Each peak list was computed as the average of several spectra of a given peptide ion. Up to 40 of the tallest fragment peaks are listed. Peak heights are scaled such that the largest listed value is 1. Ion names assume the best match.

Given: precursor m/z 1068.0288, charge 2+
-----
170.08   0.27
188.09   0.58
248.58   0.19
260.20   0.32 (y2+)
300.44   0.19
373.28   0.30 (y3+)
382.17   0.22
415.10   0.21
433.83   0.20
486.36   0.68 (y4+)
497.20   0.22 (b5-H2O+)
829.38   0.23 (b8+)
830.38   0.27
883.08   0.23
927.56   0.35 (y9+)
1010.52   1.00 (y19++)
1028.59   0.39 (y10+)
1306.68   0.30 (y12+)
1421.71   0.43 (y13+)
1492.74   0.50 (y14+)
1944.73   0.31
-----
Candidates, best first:
1. DPNSTKADDYTGPATDLLLK - strong
Modified residues: none
Formula: C92H147N23O35
Share of listed intensity explained: 64%
Protein match: Putrescine-binding periplasmic protein PotF (potF, P31133)
Protein positions: 197-216
Taxon: Escherichia coli

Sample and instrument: The specimen is from Escherichia coli. Ions fragmented via HCD.